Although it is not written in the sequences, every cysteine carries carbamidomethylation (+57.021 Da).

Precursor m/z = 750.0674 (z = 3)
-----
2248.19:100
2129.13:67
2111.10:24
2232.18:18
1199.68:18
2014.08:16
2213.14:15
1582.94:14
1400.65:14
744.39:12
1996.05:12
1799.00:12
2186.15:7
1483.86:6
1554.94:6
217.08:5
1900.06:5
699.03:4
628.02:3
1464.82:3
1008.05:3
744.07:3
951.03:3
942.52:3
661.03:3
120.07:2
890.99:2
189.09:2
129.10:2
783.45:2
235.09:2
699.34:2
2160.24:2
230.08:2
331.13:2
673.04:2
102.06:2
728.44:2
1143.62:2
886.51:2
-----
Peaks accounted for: 120.07: y1+ +T; 235.09: y2+ +D; 1199.68: b10+; 1483.86: b13+ +GKV; 1582.94: b14+ +V; 1799.00: b16+ +SE; 1900.06: b17+ +T; 2014.08: b18+ +N; 2129.13: b19+ +D; 102.06: y1-H2O+; 217.08: y2-H2O+; 331.13: y3-H2O+; 783.45: b14-NH3++; 890.99: b16-H2O++; 2111.10: b19-H2O+; 1554.94: a14+; 744.07: precursor-H2O+++; 744.39: precursor-NH3+++; 2248.19: precursor+; 230.08: internal-ND
First choice: QKTTTRRIVDGKVVSETNDT - 0.90
Modifications: none | Elemental formula: C92H162N30O35 | Theoretical neutral mass: 2247.1819 Da | Share of listed intensity explained: 74% | Backbone bonds with an ion: 7 of 19 | Organism: Homo sapiens | Order not fixed by the main ion series: Q1-D10, G11-V13, S15-E16

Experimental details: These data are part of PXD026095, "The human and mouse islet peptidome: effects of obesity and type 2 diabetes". Species in the dataset: Homo sapiens and Mus musculus. The peptides were not produced by a protease digestion step. Instrument of acquisition: Q Exactive.